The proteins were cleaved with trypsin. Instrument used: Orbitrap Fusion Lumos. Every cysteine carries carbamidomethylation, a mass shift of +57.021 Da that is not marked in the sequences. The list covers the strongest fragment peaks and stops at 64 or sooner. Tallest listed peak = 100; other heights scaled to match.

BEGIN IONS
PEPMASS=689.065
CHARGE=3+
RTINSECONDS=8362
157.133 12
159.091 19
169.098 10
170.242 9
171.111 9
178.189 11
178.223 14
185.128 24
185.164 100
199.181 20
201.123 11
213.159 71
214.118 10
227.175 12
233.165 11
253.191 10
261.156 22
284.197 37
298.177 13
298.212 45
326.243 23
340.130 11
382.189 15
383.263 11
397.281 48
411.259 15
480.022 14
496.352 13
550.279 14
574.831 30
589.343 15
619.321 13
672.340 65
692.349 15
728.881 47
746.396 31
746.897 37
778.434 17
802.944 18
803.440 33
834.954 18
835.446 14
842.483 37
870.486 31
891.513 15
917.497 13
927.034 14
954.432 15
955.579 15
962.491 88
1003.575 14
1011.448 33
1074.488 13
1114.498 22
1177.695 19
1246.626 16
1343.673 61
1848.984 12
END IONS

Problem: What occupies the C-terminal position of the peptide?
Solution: Lysine, written K.

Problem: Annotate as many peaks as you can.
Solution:
y3: 261.156
y9: 962.491
y10^2+: 550.279
y11: 1246.626
y12: 1343.673
y12^2+: 672.340
y13^2+: 728.881
y15^2+: 834.954
y16^2+: 870.486
b2: 213.159
b3: 326.243
b4: 397.281
a2: 185.164
int(LA-CO): 157.133
int(LA): 185.128
int(IL-CO): 199.181
int(NV): 214.118
int(IL): 227.175
int(ALV): 284.197
int(ILA): 298.212
int(PFH): 382.189

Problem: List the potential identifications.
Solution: VILALVLPFHPYVENVGGK (99%)

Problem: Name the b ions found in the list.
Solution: b2, b3 and b4.

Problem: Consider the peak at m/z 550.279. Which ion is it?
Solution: m/z 550.279 represents y10^2+, namely the last 10 residues (HPYVENVGGK), charge 2+.

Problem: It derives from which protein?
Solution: Protein-L-histidine N-pros-methyltransferase (METTL9, Q9H1A3), residues 236 to 254.

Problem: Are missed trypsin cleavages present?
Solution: There are none.